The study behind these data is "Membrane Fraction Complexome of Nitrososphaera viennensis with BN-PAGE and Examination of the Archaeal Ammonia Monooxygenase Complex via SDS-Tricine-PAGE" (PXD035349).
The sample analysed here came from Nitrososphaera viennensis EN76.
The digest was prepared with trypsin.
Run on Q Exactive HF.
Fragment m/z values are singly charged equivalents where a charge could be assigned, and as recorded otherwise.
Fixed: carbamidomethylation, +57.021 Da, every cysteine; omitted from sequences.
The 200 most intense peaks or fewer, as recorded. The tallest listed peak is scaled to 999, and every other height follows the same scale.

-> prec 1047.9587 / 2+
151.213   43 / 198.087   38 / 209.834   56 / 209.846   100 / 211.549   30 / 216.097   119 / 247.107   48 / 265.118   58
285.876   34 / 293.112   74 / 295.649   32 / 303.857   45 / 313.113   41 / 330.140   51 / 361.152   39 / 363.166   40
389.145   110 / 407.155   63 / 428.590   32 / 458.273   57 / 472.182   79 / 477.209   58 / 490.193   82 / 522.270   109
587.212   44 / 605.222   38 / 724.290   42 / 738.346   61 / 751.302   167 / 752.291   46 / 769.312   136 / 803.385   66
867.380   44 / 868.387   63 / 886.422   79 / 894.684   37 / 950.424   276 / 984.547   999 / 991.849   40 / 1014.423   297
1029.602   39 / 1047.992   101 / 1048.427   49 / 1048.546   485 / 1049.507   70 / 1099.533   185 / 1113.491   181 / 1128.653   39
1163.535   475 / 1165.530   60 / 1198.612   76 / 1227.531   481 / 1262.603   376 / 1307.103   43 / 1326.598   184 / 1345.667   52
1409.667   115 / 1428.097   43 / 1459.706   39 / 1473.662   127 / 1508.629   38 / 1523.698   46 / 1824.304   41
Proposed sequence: EYNTNFVNVM(ox)ETDSM(ox)LR - 99%
Molecular formula: C87H135N23O33S2; Calculated monoisotopic mass: 2093.9034 Da; Bonds covered: 10 of 16; Source protein: succinate dehydrogenase (sdhA, A0A060HMQ1)
Fragment annotation: y(4) at 522.270, y(6) +TD at 738.346, y(7) +E at 867.380, y(8) +M(ox) at 1014.423, y(9) +V at 1113.491, y(10) +N at 1227.531, y(11) +V at 1326.598, y(12) +F at 1473.662, b(2) +EY at 293.112, b(3) +N at 407.155, b(6) +TNF at 769.312, b(7) +V at 868.387, y(4)-64 at 458.273, y(7)-64 at 803.385, y(8)-64 at 950.424, y(10)-64 at 1163.535, y(11)-64 at 1262.603, y(12)-64 at 1409.667, b(3)-18 at 389.145, b(4)-18 at 490.193, b(5)-17 at 605.222, b(6)-18 at 751.302, b(6)-17 at 752.291, a(2) at 265.118, internal NTN at 330.140, internal NVM(ox) at 361.152, internal TNF at 363.166, internal NTNF at 477.209